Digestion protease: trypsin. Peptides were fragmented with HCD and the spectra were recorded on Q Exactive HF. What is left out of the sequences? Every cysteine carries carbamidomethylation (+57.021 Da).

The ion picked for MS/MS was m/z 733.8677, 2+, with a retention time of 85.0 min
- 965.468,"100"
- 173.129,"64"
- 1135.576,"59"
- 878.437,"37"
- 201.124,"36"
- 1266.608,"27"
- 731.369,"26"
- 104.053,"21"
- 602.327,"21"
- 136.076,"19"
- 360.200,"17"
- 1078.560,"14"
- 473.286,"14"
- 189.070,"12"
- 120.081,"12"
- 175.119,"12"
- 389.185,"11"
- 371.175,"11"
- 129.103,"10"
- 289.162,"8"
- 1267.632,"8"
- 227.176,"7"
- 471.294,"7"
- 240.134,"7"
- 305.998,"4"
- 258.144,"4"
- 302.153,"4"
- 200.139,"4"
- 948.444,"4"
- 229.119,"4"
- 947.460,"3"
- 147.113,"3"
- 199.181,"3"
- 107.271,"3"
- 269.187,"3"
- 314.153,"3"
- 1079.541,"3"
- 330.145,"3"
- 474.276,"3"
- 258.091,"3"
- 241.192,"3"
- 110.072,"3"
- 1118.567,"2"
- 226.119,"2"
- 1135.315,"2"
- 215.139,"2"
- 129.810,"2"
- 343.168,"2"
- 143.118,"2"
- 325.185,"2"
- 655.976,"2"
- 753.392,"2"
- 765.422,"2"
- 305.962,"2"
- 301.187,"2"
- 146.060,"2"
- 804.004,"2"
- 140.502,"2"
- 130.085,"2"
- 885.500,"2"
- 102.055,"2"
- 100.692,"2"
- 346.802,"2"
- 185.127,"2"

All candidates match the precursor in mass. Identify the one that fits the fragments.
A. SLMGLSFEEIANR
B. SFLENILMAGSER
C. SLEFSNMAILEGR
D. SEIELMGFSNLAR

SLMGLSFEEIANR, choice A.

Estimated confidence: secure, 99%
Annotation: immonium E 102.06, immonium M 104.05, immonium F 120.08, a2 173.13, y1 175.12, IA internal 185.13, MG internal 189.07, b2 201.12, GLS-18 internal 240.13, GLS internal 258.14, y2 289.16, LMG internal 302.15, b3-18 314.15, y3 360.20, b4-18 371.18, b4 389.19, y4 473.29, y5 602.33, y6 731.37, y7 878.44, y8-18 947.46, y8-17 948.44, y8 965.47, y9 1078.56, y10 1135.58, y11 1266.61